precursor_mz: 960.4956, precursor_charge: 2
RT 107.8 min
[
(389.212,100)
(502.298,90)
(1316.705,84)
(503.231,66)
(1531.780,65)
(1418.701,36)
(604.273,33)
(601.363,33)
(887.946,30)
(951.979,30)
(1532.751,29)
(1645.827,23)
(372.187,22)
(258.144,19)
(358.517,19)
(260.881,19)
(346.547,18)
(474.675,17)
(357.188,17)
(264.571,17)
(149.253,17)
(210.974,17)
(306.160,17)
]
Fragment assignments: 258.144 y2-NH3, 372.187 y3-NH3, 389.212 y3, 502.298 y4, 503.231 b4, 601.363 y5, 604.273 b5, 887.946 y15-NH3²⁺, 951.979 prec-NH3²⁺, 1316.705 y11, 1418.701 b12, 1531.780 b13, 1645.827 b14
Putative peptide: KVC(cam)DTPDKEFVVINQK
ID confidence: 90%
PTMs: carbamidomethylation on C3
Mass error: -2.9 ppm
Intensity explained: 77%
Bond coverage: 6 of 15
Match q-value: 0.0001
Protein match: T-complex protein 1 subunit zeta (TRIADDRAFT_38421, B3SAN6)
Measured neutral mass: 1918.977 Da
Order not shown by the fragments: K1-D4, P6-V11, Q15-K16

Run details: Sample species: Trichoplax sp. H2. FASP digestion of pooled Trichoplax (10 or 30 animals), 0.8-3 ug peptide, nanoLC 75 cm C18 column with 460 min gradient, Q Exactive Plus. Recorded for this sample: material: whole animals. The enzyme used for digestion was trypsin. MS/MS fragmentation: HCD.